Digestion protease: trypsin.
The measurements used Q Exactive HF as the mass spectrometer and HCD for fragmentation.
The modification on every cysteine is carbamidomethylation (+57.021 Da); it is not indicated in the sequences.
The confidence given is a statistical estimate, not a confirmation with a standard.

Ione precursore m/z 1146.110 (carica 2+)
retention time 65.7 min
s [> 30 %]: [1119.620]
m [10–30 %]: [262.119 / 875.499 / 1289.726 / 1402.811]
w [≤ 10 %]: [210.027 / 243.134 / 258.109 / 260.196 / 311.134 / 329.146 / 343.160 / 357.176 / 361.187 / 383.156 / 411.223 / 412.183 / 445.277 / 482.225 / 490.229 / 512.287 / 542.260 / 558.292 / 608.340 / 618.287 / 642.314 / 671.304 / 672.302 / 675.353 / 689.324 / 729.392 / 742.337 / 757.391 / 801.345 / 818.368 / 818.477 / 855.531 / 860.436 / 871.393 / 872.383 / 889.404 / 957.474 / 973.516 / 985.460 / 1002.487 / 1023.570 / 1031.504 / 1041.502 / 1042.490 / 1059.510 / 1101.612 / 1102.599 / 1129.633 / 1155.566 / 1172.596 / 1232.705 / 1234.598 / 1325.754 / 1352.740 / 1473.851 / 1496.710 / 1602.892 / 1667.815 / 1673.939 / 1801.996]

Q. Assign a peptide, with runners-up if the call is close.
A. FNVEQAEALGIPFGPIYGQLK
How sure: very strong, 99%

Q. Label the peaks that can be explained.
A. 1119.620 y10; 1289.726 y12; 875.499 y8; 1402.811 y13; 262.119 b2; 608.340 y5; 1473.851 y14; 1059.510 b10; 818.477 y7; 1232.705 y11; 889.404 b8; 445.277 y4; 1602.892 y15; 1002.487 b9; 689.324 b6; 1673.939 y16; 361.187 b3; 675.353 internal PFGPIY; 1042.490 b10-NH3; 490.229 b4; 618.287 b5; 512.287 internal PFGPI; 1172.596 b11; 672.302 b6-NH3; 818.368 b7; 329.146 internal EQA; 985.460 b9-NH3; 1102.599 y10-NH3; 311.134 internal EQA-H2O; 260.196 y2; 357.176 internal VEQ; 871.393 b8-H2O; 872.383 b8-NH3; 801.345 b7-NH3; 1041.502 b10-H2O; 1155.566 b11-NH3; 258.109 internal EQ; 1801.996 y17; 343.160 internal NVE